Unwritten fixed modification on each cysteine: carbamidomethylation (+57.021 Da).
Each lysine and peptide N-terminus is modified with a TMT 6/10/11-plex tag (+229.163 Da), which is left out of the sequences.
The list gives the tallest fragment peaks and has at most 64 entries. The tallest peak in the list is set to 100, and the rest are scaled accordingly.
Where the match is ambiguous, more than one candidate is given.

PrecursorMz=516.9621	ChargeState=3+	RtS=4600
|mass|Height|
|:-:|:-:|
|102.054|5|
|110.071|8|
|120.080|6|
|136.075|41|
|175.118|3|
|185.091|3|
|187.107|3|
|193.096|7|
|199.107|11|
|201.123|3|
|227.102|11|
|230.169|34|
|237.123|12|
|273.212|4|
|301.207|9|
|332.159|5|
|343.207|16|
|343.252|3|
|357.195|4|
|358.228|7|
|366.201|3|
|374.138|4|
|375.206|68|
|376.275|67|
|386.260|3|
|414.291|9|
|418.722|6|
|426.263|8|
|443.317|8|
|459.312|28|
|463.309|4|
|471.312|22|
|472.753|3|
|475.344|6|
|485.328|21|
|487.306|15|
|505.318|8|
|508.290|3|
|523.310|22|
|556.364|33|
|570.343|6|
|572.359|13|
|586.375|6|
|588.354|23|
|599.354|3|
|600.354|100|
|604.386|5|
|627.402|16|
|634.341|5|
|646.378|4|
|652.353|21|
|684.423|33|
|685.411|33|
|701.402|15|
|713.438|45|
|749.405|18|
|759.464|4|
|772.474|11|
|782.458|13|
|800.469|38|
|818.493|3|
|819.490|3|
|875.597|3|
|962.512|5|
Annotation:
m/z 376.275: y1 +K
m/z 523.310: y2 +M(ox)
m/z 652.353: y3 +E
m/z 749.405: y4 +P
m/z 375.206: y4^2
m/z 418.722: y5^2 +S
m/z 301.207: b1 +A
m/z 358.228: b2 +G
m/z 471.312: b3 +L
m/z 600.354: b4 +E
m/z 713.438: b5 +L
m/z 800.469: b6 +S
m/z 459.312: y2-CH4SO
m/z 588.354: y3-CH4SO
m/z 634.341: y3-H2O
m/z 685.411: y4-CH4SO
m/z 343.207: y4-CH4SO^2
m/z 366.201: y4-H2O^2
m/z 782.458: b6-H2O
m/z 273.212: a1
m/z 443.317: a3
m/z 572.359: a4
m/z 772.474: a6
m/z 185.091: internal-SP
m/z 199.107: internal-PE-CO
m/z 201.123: internal-LS
m/z 227.102: internal-PE
m/z 374.138: internal-PEM(ox)
m/z 102.054: imm. E
m/z 230.169: whole tag
Top hit: AGLELSPEM(ox)K, firm
Mods: oxidation on M9
Molecular formula: C62[13C]8H119N13[15N]2O21S
Precursor error: +0.6 ppm
Explained intensity: 68%
Cleavages seen: 9 of 9
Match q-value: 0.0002
Measured neutral mass: 1547.864 Da
Order not shown by the fragments: none

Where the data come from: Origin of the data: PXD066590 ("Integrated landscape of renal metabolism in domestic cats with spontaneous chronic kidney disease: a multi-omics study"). Material from Felis catus was analysed. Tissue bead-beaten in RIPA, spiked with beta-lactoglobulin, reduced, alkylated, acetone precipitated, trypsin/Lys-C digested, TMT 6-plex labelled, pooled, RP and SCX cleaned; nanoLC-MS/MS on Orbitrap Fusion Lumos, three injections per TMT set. Sample conditions: material: kidney cortex. Protein digestion was performed with trypsin. Spectrometer: Orbitrap Fusion Lumos.